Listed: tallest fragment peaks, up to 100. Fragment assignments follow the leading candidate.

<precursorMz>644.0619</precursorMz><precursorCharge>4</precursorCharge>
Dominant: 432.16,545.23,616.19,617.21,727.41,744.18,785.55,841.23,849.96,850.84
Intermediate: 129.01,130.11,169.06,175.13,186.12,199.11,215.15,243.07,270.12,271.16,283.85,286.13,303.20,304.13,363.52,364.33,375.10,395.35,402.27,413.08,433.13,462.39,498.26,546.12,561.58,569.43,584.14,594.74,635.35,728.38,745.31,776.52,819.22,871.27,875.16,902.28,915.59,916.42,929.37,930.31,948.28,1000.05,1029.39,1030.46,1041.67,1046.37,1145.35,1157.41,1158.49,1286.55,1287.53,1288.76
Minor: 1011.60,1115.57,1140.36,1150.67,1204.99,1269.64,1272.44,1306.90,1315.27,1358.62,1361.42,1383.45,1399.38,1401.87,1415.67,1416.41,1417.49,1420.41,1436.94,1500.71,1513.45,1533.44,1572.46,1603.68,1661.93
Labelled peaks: {"175.13": "y1+", "303.20": "y2+", "432.16": "y3+", "545.23": "y4+", "616.19": "y5+", "744.18": "y6+", "875.16": "y7+", "1287.53": "y11+", "1416.41": "y12+", "916.42": "y16++", "270.12": "b2+", "584.14": "b6+", "871.27": "b9+", "1029.39": "b11+", "1157.41": "b12+", "1286.55": "b13+", "1383.45": "b14+", "785.55": "b16++", "849.96": "b17++", "915.59": "b18++", "286.13": "y2-NH3+", "776.52": "b16-H2O++", "727.41": "b15++ or y6-NH3+", "841.23": "b17-H2O++ or b17-NH3++", "433.13": "y3+ iso1", "546.12": "y4+ iso1", "617.21": "y5+ iso1", "745.31": "y6+ iso1", "1030.46": "b11+ iso1"}
Assignment: LRAEGGASEGTKEPADEMQALEQR, 0.99
Calculated monoisotopic mass: 2572.2187 Da
Precursor error: -0.1 ppm
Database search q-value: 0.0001
Protein: Pre-mRNA-splicing factor SYF1 (xab2.L, A0JPH9)
Residues: 737-760
Taxon: Xenopus laevis
Residues whose order the peaks leave open: L1-R2, A3-G6, A7-S8, G10-T11, A15-D16

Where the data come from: Taxonomy: Xenopus laevis. The sample: material: egg extract; extract: biotinylated H3.3 N-terminal tail peptide pull-down, streptavidin beads. The peptides come from proteins digested with trypsin. Data were collected with HCD fragmentation on Orbitrap Fusion. Fragment masses are of low resolution, good to about 0.5 m/z.